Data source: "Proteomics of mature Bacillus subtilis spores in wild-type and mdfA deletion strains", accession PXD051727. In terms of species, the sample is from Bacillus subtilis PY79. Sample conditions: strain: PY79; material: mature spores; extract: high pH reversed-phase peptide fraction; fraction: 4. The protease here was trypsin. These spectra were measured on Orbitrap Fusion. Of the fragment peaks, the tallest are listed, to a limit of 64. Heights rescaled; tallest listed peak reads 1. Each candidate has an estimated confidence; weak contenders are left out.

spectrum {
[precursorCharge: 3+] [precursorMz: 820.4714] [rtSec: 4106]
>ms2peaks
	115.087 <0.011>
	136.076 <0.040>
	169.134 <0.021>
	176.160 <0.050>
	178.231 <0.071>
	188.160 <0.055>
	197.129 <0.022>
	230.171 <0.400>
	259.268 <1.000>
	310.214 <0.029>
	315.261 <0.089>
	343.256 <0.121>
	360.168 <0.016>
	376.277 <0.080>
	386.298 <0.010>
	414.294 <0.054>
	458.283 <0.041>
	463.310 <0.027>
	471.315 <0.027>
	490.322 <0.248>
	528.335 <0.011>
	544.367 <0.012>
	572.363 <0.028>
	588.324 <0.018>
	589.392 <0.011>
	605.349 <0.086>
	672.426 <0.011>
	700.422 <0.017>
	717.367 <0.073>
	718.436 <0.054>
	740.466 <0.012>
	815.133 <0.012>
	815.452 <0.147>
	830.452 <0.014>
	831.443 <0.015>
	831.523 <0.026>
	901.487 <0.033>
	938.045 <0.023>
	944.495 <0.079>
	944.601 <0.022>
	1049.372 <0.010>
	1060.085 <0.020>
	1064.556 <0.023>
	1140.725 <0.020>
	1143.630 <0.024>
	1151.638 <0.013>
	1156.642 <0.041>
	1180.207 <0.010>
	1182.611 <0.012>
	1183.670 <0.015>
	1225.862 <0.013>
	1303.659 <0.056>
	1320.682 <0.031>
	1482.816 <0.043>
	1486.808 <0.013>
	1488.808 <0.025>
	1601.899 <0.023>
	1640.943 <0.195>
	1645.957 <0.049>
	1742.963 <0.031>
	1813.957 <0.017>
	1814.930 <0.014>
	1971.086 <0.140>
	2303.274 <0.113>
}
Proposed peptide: (+229.16)-LAGTQDEYGRPVLLLNNK(+229.16), firm
Modifications: a TMT 6/10/11-plex tag on the N-terminus and a TMT 6/10/11-plex tag on K18
Chemical formula: C104[13C]8H185N27[15N]2O32
Precursor error: -1.0 ppm
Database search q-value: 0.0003
Species: Bacillus subtilis
Peak labels: 376.277 y1; 490.322 y2; 343.256 b1; 414.294 b2; 471.315 b3; 572.363 b4; 700.422 b5; 815.452 b6; 944.495 b7; 1320.682 b10; 1742.963 b14; 1971.086 y15-H2O; 1303.659 b10-NH3; 315.261 a1; 386.298 a2; 544.367 a4; 672.426 a5; 310.214 internal-PVL; 136.076 immonium Y; 230.171 whole tag